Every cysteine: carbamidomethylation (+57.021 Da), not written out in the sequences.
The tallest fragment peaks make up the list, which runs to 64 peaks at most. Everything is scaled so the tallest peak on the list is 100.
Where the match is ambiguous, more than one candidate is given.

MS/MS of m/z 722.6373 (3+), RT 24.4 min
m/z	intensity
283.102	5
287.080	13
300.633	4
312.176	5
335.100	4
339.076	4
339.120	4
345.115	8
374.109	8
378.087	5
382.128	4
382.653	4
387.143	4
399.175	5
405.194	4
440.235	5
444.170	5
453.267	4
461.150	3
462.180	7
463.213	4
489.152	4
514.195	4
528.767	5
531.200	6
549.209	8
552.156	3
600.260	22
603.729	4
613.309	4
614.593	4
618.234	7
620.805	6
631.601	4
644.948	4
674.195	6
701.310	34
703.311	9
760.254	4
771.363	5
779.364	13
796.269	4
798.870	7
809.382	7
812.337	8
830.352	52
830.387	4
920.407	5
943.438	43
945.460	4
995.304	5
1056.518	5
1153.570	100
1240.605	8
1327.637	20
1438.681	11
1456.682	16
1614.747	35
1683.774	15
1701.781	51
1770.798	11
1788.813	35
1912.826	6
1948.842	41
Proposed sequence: GCCSSGTESSPILETCQHR
Posterior probability: 0.99
Close rivals: nothing close
Modifications: only the fixed ones; Monoisotopic mass: 2164.8936 Da; Error: -1.6 ppm; Backbone bonds with an ion: 16 of 18; Order taken from the database: G1-C2, H18-R19
Marked peaks: 312.176 [y2], 440.235 [y3], 600.260 [y4], 300.633 [y4^2], 701.310 [y5], 830.352 [y6], 943.438 [y7], 1056.518 [y8], 528.767 [y8^2], 1153.570 [y9], 1240.605 [y10], 620.805 [y10^2], 1327.637 [y11], 1456.682 [y12], 779.364 [y13^2], 1614.747 [y14], 1701.781 [y15], 1788.813 [y16], 1948.842 [y17], 378.087 [b3], 552.156 [b5], 812.337 [y6-18], 463.213 [y7-18^2], 1438.681 [y12-18], 798.870 [y14-18^2], 1683.774 [y15-18], 1770.798 [y16-18], 995.304 [b10-18], 335.100 [internal CSS], 453.267 [internal PILE]

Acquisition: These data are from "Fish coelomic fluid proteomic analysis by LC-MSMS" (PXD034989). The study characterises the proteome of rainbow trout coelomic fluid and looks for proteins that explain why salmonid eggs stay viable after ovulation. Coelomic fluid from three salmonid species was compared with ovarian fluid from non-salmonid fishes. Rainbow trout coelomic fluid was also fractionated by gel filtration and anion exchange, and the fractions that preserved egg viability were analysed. Protein digestion was performed with trypsin. Data were collected on timsTOF Pro.